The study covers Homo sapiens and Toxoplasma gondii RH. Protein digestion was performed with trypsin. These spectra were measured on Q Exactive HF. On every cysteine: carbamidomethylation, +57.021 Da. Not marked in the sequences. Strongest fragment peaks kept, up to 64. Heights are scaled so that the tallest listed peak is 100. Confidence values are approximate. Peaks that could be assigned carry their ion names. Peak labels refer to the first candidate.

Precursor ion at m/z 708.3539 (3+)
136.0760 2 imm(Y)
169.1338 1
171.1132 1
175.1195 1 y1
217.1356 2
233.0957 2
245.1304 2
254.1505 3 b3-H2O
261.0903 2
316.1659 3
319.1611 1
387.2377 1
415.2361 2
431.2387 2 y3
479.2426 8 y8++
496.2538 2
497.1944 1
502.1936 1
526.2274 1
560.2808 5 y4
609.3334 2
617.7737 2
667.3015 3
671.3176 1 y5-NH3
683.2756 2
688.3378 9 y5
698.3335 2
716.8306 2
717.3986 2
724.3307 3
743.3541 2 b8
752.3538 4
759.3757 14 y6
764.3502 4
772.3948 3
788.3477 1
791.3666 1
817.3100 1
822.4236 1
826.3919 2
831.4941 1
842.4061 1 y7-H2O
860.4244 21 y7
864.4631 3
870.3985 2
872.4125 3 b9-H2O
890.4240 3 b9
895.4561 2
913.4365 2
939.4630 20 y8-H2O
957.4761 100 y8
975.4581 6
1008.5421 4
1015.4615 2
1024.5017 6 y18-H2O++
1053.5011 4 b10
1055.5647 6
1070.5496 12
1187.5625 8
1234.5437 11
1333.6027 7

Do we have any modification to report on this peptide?
The answer is no.

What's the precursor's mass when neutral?
The neutral mass is 2122.040 Da, from (m/z − 1.00728) × 3.

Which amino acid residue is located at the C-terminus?
Arginine (R)

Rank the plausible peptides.
GTLVEGADFYLPTAQEQQR
Reliability: very high